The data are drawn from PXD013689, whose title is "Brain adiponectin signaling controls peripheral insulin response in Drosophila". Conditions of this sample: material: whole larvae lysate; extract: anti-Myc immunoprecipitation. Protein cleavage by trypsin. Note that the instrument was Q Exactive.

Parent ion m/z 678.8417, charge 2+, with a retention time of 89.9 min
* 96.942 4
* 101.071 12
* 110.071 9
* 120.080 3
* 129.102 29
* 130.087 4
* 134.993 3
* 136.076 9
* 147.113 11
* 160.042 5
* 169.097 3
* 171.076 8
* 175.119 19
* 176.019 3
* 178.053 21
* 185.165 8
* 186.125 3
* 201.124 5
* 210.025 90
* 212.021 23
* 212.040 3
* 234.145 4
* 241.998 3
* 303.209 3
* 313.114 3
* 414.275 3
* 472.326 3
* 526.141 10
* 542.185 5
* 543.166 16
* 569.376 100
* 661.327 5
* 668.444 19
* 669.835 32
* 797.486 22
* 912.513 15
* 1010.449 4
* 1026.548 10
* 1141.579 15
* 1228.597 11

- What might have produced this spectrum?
  QSDNDEVPALIR
ID confidence: very high

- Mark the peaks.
  a_1 at 101.071, int(PA) at 169.097, y_1 at 175.119, b_3-18 at 313.114, y_4 at 472.326, b_5-18 at 542.185, b_5-17 at 543.166, y_5 at 569.376, y_6 at 668.444, precursor-18^2+ at 669.835, y_7 at 797.486, y_8 at 912.513, y_9 at 1026.548, y_10 at 1141.579

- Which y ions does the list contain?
  y1, y4, y5, y6, y7, y8, y9 and y10.

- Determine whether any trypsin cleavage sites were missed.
  None were missed.

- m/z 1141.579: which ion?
  m/z 1141.579, ion y_10, the last 10 residues (DNDEVPALIR), charge 1+.